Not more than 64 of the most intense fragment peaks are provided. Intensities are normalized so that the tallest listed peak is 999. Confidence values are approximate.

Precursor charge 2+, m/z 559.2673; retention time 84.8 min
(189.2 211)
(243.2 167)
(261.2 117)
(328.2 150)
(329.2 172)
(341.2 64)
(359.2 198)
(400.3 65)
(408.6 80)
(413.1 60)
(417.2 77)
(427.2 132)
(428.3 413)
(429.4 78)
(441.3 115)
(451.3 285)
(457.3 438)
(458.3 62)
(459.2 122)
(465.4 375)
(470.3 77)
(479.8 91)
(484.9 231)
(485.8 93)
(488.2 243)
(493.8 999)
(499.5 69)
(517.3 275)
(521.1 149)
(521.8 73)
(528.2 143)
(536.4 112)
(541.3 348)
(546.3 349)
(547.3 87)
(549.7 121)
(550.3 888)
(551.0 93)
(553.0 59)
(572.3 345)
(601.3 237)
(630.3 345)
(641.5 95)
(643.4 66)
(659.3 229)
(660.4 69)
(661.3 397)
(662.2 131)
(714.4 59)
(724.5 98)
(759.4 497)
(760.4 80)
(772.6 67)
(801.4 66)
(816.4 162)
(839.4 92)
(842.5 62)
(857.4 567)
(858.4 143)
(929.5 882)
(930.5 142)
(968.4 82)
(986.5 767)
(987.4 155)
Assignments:
* 261.2 = y2 +EL
* 457.3 = y4 +PV
* 572.3 = y5 +D
* 659.3 = y6 +S
* 772.6 = y7 +L
* 459.2 = b4
* 546.3 = b5 +S
* 661.3 = b6 +D
* 857.4 = b8 +PV
* 986.5 = b9 +E
* 243.2 = y2-H2O
* 328.2 = b3-H2O
* 441.3 = b4-H2O
* 528.2 = b5-H2O
* 643.4 = b6-H2O
* 839.4 = b8-H2O
* 968.4 = b9-H2O
* 189.2 = a2
* 550.3 = precursor-H2O 2+
* 458.3 = y4 isotope
* 547.3 = b5 isotope
* 660.4 = y6 isotope
* 662.2 = b6 isotope
* 858.4 = b8 isotope
* 987.4 = b9 isotope
Peptide: ESELSDPVEL (secure)
Molecular formula: C47H76N10O21 | Calculated monoisotopic mass: 1116.5186 Da | Precursor mass error: +1.2 ppm | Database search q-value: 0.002 | Protein match: Alpha-1B-glycoprotein (A1BG, P04217) | Protein positions: 481-490 | Protein's organism: Homo sapiens

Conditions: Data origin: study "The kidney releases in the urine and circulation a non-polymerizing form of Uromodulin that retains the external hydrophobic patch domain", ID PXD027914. The sample analysed here came from Homo sapiens. The sample: method: Orbitrap Fusion Lumos, chymotrypsin digest, CID. Proteolytic enzyme: chymotrypsin. The experiment used CID for fragmentation. Fragment m/z values are accurate only to about 0.5.